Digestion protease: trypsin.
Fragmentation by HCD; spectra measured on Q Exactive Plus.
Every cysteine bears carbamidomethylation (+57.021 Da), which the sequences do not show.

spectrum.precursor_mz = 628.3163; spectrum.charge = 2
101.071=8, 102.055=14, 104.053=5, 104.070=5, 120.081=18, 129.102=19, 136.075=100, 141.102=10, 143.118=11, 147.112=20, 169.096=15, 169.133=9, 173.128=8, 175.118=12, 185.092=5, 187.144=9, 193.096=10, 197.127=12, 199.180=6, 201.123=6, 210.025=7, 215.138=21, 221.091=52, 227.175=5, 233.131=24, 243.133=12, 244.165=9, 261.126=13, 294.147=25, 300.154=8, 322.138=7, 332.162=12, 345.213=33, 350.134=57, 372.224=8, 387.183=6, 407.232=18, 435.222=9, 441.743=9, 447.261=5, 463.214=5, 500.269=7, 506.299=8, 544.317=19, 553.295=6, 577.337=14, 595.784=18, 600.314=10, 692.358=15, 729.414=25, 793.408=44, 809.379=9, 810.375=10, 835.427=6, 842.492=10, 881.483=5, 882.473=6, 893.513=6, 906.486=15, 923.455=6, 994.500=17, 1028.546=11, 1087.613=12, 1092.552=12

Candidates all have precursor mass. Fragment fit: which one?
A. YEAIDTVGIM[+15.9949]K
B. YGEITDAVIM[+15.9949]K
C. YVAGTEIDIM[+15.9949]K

Pick B, YGEITDAVIM[+15.9949]K.

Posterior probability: 99%
Peak assignments: y1 (147.112) | y2 (294.147) | y3 (407.232) | y4 (506.299) | y5 (577.337) | y6 (692.358) | y7 (793.408) | y8 (906.486) | y10 (1092.552) | b2 (221.091) | b3 (350.134) | b4 (463.214) | y1-H2O (129.102) | y7-CH4SO (729.414) | y8-CH4SO (842.492) | a2 (193.096) | a3 (322.138) | a4 (435.222) | internal IT-CO (187.144) | internal IT-H2O (197.127) | internal IT (215.138) | internal IM[+15.9949]-CO (233.131) | internal EI (243.133) | internal IM[+15.9949] (261.126) | internal GEI (300.154) | internal TDAV (387.183) | imm(E) (102.055) | imm(M) (104.053) | imm(Y) (136.075)